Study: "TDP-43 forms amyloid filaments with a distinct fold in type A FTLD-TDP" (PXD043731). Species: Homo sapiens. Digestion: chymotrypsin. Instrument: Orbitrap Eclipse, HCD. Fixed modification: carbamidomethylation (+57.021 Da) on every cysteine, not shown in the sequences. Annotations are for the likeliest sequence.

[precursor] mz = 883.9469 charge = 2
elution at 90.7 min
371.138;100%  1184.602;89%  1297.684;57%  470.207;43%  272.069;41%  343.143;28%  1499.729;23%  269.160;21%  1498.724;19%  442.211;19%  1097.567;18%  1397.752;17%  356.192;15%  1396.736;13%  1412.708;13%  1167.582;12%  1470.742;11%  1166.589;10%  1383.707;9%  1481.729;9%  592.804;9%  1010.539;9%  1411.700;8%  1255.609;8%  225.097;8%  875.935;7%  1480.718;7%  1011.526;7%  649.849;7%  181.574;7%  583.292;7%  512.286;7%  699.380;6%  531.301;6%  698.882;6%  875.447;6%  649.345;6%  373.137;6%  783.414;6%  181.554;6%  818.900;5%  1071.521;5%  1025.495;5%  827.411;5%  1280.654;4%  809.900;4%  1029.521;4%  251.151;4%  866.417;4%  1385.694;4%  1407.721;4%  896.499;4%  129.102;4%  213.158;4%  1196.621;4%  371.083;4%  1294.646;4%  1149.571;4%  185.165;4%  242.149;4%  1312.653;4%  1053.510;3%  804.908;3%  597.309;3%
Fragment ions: {"185.165": "internal VI-CO", "213.158": "internal VI", "225.097": "internal SH", "251.151": "y2-H2O", "269.160": "y2", "272.069": "b2", "343.143": "a3", "356.192": "y3", "371.138": "b3", "442.211": "a4", "470.207": "b4", "512.286": "y5", "583.292": "b5", "592.804": "y11^2", "649.345": "y12^2", "649.849": "y12^2 13C", "698.882": "y13^2", "699.380": "y13^2 13C", "783.414": "y7", "896.499": "y8", "1010.539": "y9", "1097.567": "y10", "1166.589": "y11-H2O", "1167.582": "y11-NH3", "1184.602": "y11", "1255.609": "b11", "1280.654": "y12-NH3", "1297.684": "y12", "1383.707": "a13", "1411.700": "b13", "1412.708": "b13 13C", "1470.742": "a14", "1480.718": "b14-H2O", "1481.729": "b14-H2O 13C", "1498.724": "b14", "1499.729": "b14 13C"}
Peptide call: CQ(-nh3)VVISSNLRDGVSHL, probability 75% / anything else, probability 25%